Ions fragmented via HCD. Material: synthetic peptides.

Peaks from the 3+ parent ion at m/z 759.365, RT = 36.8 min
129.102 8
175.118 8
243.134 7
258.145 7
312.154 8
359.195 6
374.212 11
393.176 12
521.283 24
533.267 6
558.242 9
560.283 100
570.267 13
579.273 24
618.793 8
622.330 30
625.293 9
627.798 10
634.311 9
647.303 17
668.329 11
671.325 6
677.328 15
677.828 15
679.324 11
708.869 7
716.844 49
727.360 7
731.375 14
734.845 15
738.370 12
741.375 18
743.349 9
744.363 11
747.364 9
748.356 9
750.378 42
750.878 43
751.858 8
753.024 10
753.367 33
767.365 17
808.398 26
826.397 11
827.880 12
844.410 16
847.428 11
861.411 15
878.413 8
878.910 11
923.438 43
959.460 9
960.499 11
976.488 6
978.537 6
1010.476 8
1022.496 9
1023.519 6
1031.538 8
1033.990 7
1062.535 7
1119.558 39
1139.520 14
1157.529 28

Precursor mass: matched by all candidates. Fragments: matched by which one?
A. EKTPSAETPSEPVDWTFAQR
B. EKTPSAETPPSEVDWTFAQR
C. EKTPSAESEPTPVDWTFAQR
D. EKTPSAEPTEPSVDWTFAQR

EKTPSAETPSEPVDWTFAQR, candidate A. Matching b and y ions: 24 for A, 20 for B, 21 for C and 18 for D.

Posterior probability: 0.99
Annotation:
  175.118 y1
  258.145 b2
  312.154 internal-PVD
  359.195 b3
  374.212 y3
  521.283 y4
  560.283 y9²⁺
  570.267 b11-H2O²⁺
  579.273 b11²⁺
  618.793 b12-H2O²⁺
  622.330 y5
  627.798 b12²⁺
  668.329 y11²⁺
  677.328 b13²⁺
  677.828 b13²⁺+i
  716.844 y12²⁺
  734.845 b14²⁺
  743.349 b7
  753.367 precursor-H2O³⁺
  767.365 y13²⁺
  808.398 y6
  826.397 b8-H2O
  827.880 b15²⁺
  844.410 b8
  878.413 b16²⁺
  878.910 b16²⁺+i
  923.438 y7
  959.460 y17²⁺
  1010.476 b10-H2O
  1022.496 y8
  1119.558 y9
  1139.520 b11-H2O
  1157.529 b11